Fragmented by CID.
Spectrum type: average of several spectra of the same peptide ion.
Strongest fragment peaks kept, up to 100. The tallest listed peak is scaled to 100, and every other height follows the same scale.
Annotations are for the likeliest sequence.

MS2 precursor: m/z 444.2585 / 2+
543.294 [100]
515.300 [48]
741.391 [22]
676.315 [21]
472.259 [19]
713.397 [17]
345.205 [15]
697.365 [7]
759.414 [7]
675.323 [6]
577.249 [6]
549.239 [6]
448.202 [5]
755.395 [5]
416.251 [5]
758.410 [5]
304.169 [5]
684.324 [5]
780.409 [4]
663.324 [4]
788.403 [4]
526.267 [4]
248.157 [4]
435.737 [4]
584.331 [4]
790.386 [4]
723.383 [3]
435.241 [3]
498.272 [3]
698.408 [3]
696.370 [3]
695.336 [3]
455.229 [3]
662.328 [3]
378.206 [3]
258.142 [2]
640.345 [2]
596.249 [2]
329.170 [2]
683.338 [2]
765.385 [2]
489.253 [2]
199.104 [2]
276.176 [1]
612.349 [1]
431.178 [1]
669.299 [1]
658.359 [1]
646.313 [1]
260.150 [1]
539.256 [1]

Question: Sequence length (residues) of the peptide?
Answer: 8 residues.

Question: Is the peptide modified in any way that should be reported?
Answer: None to report.

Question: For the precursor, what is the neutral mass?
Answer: Using (m/z − 1.00728) × 2, the mass is 886.502 Da.

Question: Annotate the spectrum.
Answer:
| m/z | ion |
|---|---|
| 248.16 | y(2)+ |
| 345.21 | y(3)+ |
| 584.33 | y(6)+ |
| 304.17 | b(2)+ |
| 472.26 | b(4)+ |
| 543.29 | b(5)+ |
| 640.35 | b(6)+ |
| 741.39 | b(7)+ |
| 455.23 | b(4)-NH3+ |
| 526.27 | b(5)-NH3+ |
| 723.38 | b(7)-H2O+ |
| 276.18 | a(2)+ |
| 515.30 | a(5)+ |
| 612.35 | a(6)+ |
| 713.40 | a(7)+ |
| 435.24 | p-H2O++ |
| 435.74 | p-NH3++ |
| 199.10 | PT internal |

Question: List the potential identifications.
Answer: RFPAAPTK, 99%

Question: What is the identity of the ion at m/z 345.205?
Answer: The signal at m/z 345.205 corresponds to y(3)+, namely the last 3 residues (PTK), charge 1+.

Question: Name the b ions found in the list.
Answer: b2, b4, b5, b6 and b7.

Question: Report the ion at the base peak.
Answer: m/z 543.294 corresponds to b(5)+, i.e. the first 5 residues (RFPAA), charge 1+.